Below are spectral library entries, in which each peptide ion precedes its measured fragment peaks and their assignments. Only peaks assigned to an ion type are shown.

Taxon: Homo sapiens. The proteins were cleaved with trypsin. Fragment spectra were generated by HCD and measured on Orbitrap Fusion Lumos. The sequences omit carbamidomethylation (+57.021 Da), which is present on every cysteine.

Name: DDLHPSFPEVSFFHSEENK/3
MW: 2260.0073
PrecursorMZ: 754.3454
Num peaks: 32
110.0719 100 H immonium
120.0811 61 F immonium
129.1028 56 y1-H2O
130.0870 12 y1-NH3
147.1133 18 y1
185.0927 16 PS internal
227.1026 21 PE internal
251.1502 15 LH internal
261.1560 25 y2
314.1503 16 PSF-H2O internal
332.1608 12 PSF internal
372.1741 14 y6++
453.2097 34 a4
481.2045 60 b4
519.2380 14 y4
558.2560 11 PSFPE internal
606.2728 34 y5
725.3361 30 y12++
726.3154 12 y6-NH3
743.3322 38 y6
794.3492 14 b7-H2O
812.3557 35 b7
890.4045 31 y7
890.9161 39 y15++
891.4136 52 b8-H2O
1037.4753 18 y8
1038.4604 47 b9
1124.5062 36 y9
1206.5499 13 b11-H2O
1223.5719 13 y10
1224.5653 15 b11
1449.6687 30 y12
Certainty: 99%

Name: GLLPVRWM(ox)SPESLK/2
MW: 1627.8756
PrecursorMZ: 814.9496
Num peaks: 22
129.1026 40 y1-H2O
130.0866 22 y1-NH3
143.1186 16 a2
147.1132 38 y1
159.0918 30 W immonium
171.1136 16 b2
260.1980 14 y2
284.1988 9 b3
347.2297 19 y3
573.3260 19 y5
636.4225 25 b6
641.3561 16 y11-CH4SO++
673.3503 19 y11++
782.9486 100 precursor-CH4SO++
805.9460 18 precursor-H2O++
975.4626 16 y8-H2O
1056.5642 17 b9
1281.7028 22 y11-CH4SO
1282.6802 22 b11
1345.7083 19 y11
1369.7046 9 b12
1482.7761 7 b13
Certainty: 99%

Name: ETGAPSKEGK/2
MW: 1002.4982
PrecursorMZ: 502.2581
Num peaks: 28
129.1027 19 y1-H2O
130.0863 5 y1-NH3
147.1132 8 y1
159.0768 4 TG internal
185.0924 12 PS internal
203.1035 10 a2
204.1344 11 y2
213.0879 10 b2-H2O
231.0983 7 b2
270.1090 12 b3-H2O
288.1204 9 b3
313.1505 12 GAPS internal
313.1880 10 PSK internal
314.1788 4 y6-H2O++
323.1825 35 y6++
333.1769 6 y3
341.1468 7 b4-H2O
358.7022 5 y7++
387.2144 7 y8++
437.7379 9 y9++
442.2325 7 PSKE internal
461.2704 5 y4
493.2520 39 precursor-H2O++
548.3067 10 y5
627.3462 10 y6-H2O
645.3580 100 y6
716.4003 7 y7
773.4172 32 y8
Certainty: 99%